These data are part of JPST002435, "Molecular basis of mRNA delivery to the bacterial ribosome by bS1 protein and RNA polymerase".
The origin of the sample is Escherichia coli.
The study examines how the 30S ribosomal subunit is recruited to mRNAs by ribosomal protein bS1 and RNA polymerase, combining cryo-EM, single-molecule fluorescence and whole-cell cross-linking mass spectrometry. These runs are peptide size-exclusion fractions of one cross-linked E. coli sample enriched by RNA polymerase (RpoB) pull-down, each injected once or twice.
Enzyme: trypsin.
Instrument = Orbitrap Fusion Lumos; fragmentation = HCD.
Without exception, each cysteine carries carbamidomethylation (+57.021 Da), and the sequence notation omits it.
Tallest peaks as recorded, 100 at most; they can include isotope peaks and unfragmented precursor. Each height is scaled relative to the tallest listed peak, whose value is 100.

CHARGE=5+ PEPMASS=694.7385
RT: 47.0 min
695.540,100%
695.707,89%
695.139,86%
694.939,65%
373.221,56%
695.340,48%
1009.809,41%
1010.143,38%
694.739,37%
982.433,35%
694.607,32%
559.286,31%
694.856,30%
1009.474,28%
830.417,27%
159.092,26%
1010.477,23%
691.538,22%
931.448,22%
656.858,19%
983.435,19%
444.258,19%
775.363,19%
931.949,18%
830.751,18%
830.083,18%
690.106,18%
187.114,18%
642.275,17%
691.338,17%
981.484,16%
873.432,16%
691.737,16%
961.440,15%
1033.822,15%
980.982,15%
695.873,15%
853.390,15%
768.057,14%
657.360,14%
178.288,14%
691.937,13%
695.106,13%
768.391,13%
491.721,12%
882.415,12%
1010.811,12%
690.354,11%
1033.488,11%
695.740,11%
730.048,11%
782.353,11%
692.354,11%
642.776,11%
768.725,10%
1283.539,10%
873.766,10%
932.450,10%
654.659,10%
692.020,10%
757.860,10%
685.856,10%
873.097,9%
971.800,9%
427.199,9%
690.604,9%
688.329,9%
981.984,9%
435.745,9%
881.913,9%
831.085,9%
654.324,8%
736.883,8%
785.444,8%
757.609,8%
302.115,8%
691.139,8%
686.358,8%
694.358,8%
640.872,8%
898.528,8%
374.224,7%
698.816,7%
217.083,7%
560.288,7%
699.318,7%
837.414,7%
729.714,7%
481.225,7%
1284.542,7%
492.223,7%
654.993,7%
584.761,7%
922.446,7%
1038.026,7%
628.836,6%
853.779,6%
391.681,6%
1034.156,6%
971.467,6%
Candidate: LEHLCEAEWDLLVVDEAHHLVWSEDAPSR[Methyl]
Reliability: 85%
Lower-ranked matches: none found
Chemical formula: C154H229N41O49S | Calculated mass: 3468.6409 Da | Precursor mass error: +4.4 ppm | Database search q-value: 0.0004 | Protein match: RNA polymerase-associated protein RapA (rapA, P60241) | Precursor neutral mass: 3468.656 Da | Residues whose order the peaks leave open: L1-E6, D15-V21, P27-R29
Fragment matches:
* 373.22 = y_3
* 187.11 = y_3²⁺
* 444.26 = y_4
* 559.29 = y_5
* 688.33 = y_6
* 775.36 = y_7
* 961.44 = y_8
* 481.23 = y_8²⁺
* 881.91 = y_15²⁺
* 931.45 = y_16²⁺
* 980.98 = y_17²⁺
* 654.32 = y_17³⁺
* 692.02 = y_18³⁺
* 729.71 = y_19³⁺
* 768.06 = y_20³⁺
* 830.08 = y_21³⁺
* 873.10 = y_22³⁺
* 782.35 = b_6
* 391.68 = b_6²⁺
* 853.39 = b_7
* 427.20 = b_7²⁺
* 982.43 = b_8
* 491.72 = b_8²⁺
* 584.76 = b_9²⁺
* 1283.54 = b_10
* 642.28 = b_10²⁺
* 698.82 = b_11²⁺
* 1009.47 = b_25³⁺
* 922.45 = y_16-H2O²⁺
* 691.14 = p-H2O⁵⁺
* 691.34 = p-NH3⁵⁺
* 694.74 = p⁵⁺
* 217.08 = internal SE
* 302.12 = internal WD
* 159.09 = immonium W
* 374.22 = y_3 iso1
* 492.22 = b_8²⁺ iso1
* 560.29 = y_5 iso1
* 642.78 = b_10²⁺ iso1
* 654.66 = y_17³⁺ iso1
* 654.99 = y_17³⁺ iso2
* 691.54 = p-NH3⁵⁺ iso1
* 691.74 = p-NH3⁵⁺ iso2
* 691.94 = p-NH3⁵⁺ iso3
* 692.35 = y_18³⁺ iso1
* 694.94 = p⁵⁺ iso1
* 695.14 = p⁵⁺ iso2
* 695.34 = p⁵⁺ iso3
* 699.32 = b_11²⁺ iso1
* 730.05 = y_19³⁺ iso1
* 768.39 = y_20³⁺ iso1
* 768.73 = y_20³⁺ iso2
* 830.42 = y_21³⁺ iso1
* 830.75 = y_21³⁺ iso2
* 831.09 = y_21³⁺ iso3
* 873.43 = y_22³⁺ iso1
* 873.77 = y_22³⁺ iso2
* 882.42 = y_15²⁺ iso1
* 931.95 = y_16²⁺ iso1
* 932.45 = y_16²⁺ iso2
* 981.48 = y_17²⁺ iso1
* 981.98 = y_17²⁺ iso2
* 983.44 = b_8 iso1
* 1009.81 = b_25³⁺ iso1
* 1010.14 = b_25³⁺ iso2
* 1010.48 = b_25³⁺ iso3
* 1284.54 = b_10 iso1